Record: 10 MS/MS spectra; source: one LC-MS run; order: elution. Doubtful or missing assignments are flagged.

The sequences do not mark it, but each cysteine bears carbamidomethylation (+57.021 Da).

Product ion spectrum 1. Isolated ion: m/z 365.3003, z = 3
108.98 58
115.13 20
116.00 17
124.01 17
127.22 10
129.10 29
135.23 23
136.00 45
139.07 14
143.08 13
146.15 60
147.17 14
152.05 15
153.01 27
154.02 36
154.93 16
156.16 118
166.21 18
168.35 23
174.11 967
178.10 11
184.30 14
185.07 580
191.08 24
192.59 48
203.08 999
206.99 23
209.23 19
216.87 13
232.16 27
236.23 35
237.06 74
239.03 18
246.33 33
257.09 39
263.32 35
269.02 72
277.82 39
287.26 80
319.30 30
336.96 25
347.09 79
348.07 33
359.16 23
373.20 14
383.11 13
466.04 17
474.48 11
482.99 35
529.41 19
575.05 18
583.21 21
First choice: unidentified

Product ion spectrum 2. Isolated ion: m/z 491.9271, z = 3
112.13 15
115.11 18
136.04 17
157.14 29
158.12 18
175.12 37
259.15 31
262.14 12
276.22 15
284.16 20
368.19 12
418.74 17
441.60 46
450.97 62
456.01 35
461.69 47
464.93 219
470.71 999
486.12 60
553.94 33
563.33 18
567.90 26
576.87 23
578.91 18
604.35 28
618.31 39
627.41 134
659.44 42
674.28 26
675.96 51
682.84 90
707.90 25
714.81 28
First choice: none found

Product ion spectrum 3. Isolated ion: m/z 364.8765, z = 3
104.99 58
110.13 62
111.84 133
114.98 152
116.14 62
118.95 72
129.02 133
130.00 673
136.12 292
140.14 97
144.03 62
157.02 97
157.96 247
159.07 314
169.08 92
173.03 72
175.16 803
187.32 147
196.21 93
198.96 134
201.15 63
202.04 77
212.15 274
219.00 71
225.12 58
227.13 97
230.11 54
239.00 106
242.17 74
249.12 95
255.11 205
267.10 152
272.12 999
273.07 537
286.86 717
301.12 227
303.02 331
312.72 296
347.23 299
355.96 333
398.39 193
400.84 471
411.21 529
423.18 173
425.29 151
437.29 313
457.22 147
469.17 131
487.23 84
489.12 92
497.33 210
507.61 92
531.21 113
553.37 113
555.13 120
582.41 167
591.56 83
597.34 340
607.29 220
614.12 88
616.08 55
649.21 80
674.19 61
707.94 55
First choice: unidentified

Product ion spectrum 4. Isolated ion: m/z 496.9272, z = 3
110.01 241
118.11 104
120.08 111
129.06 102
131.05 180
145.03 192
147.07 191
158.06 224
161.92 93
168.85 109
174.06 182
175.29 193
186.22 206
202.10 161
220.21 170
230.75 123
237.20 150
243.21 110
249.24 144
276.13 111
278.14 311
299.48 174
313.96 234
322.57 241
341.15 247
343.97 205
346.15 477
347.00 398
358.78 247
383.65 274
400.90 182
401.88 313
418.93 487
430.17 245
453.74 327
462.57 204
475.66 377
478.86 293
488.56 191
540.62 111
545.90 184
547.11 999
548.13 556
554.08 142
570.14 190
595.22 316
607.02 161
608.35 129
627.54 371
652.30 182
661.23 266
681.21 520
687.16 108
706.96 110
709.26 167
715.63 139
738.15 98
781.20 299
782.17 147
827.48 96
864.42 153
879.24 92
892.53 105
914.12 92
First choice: KGKSFLM(+15.99)DFMLR 70%
Assigned peaks: 120.08 imm(F) | 313.96 b_3 | 341.15 y_5²⁺ | 418.93 y_3 | 652.30 y_10²⁺ | 661.23 b_6 | 681.21 y_5

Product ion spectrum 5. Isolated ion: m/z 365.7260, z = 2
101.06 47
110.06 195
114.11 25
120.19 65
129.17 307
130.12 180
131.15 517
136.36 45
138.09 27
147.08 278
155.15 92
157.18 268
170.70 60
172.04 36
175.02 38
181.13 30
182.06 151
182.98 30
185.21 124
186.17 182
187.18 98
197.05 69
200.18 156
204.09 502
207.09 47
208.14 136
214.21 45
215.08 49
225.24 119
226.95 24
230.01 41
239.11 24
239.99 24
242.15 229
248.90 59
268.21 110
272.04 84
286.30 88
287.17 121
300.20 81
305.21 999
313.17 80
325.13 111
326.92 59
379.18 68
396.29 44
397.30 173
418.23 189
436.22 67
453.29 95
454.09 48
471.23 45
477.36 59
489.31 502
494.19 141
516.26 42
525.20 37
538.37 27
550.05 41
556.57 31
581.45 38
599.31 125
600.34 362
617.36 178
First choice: IQAITGK 75%; or LQALTGK 20%
Mass alone cannot separate the I and L versions.
Assigned peaks (best match): 129.17 y_1-H2O | 147.08 y_1 | 186.17 y_2-H2O | 204.09 y_2 | 214.21 a_2 | 242.15 b_2 | 287.17 y_3-H2O | 305.21 y_3 | 313.17 b_3 | 418.23 y_4 | 471.23 y_5-H2O | 489.31 y_5 | 599.31 y_6-H2O | 600.34 y_6-NH3 | 617.36 y_6

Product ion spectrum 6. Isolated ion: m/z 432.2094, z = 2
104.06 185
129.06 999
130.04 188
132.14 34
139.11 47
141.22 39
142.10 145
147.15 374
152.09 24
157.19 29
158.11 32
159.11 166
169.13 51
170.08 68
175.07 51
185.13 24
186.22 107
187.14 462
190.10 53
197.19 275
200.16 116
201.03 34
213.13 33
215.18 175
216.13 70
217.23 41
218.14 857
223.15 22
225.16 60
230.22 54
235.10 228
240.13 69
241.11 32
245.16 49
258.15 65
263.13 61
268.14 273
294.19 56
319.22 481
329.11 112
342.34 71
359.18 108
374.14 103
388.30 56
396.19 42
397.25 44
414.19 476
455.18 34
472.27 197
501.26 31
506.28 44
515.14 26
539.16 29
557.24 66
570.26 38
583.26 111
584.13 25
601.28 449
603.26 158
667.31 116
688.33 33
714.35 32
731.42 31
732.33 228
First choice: none found

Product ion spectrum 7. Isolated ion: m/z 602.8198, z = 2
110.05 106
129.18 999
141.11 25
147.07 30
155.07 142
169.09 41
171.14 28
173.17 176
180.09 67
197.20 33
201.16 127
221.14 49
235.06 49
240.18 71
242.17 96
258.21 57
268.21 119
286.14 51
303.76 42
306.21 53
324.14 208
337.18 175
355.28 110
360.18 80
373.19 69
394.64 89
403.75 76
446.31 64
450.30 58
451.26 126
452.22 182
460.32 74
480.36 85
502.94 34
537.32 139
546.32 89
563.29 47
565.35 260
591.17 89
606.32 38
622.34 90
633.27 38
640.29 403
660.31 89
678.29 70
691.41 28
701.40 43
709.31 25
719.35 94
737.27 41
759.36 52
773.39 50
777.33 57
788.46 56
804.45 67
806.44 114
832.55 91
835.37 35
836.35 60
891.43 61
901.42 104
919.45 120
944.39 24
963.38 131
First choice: not identified

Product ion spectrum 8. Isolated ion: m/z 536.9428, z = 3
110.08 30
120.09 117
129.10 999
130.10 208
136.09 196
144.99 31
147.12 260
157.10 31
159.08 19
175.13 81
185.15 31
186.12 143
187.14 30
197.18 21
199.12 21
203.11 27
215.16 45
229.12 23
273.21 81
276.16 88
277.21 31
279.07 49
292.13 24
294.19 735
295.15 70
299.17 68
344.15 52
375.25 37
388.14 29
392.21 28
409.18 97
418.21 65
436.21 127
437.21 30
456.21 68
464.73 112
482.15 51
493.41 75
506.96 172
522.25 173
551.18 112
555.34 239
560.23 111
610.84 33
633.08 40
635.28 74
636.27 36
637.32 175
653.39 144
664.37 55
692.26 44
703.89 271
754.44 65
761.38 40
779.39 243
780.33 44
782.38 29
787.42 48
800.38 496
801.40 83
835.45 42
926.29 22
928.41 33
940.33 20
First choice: TTTWQRPTAEYVR 98%
Share of listed intensity explained: 25%
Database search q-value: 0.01
Order not shown by the fragments: Q5-R6, P7-T8, E10-V12
Assigned peaks: 136.09 imm(Y) | 157.10 y_1-H2O | 159.08 imm(W) | 175.13 y_1 | 185.15 b_2-H2O | 203.11 b_2 | 276.16 a_3 | 409.18 y_7-H2O²⁺ | 418.21 y_7²⁺ | 436.21 b_7²⁺ or y_10³⁺ | 522.25 b_9²⁺ | 560.23 y_9²⁺ | 637.32 y_5 | 653.39 y_10²⁺ | 703.89 y_11²⁺ | 754.44 y_12²⁺ | 835.45 y_7

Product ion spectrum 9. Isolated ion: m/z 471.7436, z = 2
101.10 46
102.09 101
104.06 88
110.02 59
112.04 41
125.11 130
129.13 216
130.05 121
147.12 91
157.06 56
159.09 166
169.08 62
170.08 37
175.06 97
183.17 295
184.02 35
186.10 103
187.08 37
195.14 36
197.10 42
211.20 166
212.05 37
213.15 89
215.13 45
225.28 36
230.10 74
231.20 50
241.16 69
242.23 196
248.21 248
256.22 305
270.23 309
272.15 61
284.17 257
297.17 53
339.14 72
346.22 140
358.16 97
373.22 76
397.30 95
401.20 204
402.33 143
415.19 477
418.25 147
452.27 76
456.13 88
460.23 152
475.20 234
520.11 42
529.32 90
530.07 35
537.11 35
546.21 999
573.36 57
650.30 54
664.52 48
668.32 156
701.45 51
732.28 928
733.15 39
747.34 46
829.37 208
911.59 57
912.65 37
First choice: LPWAEGNR 95%
Share of listed intensity explained: 45%
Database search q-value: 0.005
Order not shown by the fragments: G6-N7
Assigned peaks: 157.06 y_1-H2O | 159.09 imm(W) | 175.06 y_1 | 183.17 a_2 | 211.20 b_2 | 272.15 y_2-NH3 | 346.22 y_3 | 397.30 b_3 | 415.19 y_7²⁺ | 475.20 y_4 | 546.21 y_5 | 732.28 y_6 | 733.15 y_6+i | 829.37 y_7

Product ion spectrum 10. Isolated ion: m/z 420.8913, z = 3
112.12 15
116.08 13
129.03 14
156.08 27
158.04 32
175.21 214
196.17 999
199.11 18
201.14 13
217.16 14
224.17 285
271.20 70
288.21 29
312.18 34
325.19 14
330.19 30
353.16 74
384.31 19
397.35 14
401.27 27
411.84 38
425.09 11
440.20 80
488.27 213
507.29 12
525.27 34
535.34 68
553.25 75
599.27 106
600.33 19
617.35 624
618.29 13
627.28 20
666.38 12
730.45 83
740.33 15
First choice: none found

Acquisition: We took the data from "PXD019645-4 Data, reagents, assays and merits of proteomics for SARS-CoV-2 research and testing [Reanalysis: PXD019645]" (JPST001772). Digested with trypsin. Measured on Orbitrap Fusion Lumos. The fragment scans are low resolution (about ±0.5 m/z).